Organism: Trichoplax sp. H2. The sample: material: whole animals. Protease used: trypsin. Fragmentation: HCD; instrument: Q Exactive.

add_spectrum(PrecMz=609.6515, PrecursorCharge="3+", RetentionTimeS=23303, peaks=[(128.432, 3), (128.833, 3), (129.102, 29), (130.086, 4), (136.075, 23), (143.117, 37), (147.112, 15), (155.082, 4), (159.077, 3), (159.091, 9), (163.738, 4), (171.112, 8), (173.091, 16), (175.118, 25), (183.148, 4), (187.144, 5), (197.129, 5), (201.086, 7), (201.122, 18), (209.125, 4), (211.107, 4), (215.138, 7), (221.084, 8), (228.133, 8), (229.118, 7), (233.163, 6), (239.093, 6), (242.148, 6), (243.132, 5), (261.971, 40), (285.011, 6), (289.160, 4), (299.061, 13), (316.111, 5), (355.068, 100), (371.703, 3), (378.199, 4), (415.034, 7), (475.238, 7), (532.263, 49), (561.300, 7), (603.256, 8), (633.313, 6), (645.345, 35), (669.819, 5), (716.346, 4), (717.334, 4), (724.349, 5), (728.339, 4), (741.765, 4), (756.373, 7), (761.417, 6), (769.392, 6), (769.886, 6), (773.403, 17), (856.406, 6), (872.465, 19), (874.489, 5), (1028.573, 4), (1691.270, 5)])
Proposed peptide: GIAEDIEAGVVQIGWNR - near certain, 99%
Chemical formula: C80H127N23O26
Calculated monoisotopic mass: 1825.9323 Da
Error: +0.2 ppm
Order not shown by the fragments: G1-I2, E4-E7
Ion assignments: 175.12 -> y1 | 289.16 -> y2 | 475.24 -> y3 | 532.26 -> y4 | 645.35 -> y5 | 773.40 -> y6 | 872.47 -> y7 | 1028.57 -> y9 | 171.11 -> b2 | 242.15 -> b3 | 728.34 -> b7 | 856.41 -> b9 | 756.37 -> y6-NH3 | 143.12 -> a2 | 228.13 -> internal AGV | 316.11 -> internal AED | 159.09 -> imm(W)